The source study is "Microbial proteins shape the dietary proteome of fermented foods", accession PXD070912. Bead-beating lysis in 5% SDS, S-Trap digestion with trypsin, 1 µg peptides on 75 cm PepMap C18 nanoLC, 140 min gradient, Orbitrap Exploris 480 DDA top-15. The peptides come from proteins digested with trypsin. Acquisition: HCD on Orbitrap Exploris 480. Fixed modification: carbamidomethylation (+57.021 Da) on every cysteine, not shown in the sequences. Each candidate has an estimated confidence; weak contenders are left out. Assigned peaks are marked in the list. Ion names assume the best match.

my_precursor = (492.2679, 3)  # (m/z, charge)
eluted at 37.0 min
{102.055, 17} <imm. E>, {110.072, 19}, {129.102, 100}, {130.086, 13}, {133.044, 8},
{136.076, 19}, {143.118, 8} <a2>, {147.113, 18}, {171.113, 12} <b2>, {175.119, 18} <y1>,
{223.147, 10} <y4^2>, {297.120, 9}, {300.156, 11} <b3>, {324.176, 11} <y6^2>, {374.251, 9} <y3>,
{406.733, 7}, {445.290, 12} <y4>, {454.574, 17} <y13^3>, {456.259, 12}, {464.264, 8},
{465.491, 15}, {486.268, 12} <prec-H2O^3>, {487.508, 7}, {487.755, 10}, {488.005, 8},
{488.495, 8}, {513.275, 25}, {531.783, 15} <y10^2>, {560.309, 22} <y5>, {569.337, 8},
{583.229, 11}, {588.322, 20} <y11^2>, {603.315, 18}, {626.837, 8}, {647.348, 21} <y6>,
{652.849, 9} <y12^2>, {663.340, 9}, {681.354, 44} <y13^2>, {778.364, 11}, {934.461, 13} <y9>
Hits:
1) LGELKDTASDAAKR: confident
PTMs: none
Elemental formula: C61H107N19O23
Calculated monoisotopic mass: 1473.7787 Da
Precursor mass error: +2.1 ppm
Bond coverage: 10 of 13
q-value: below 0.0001
Precursor neutral mass: 1473.782 Da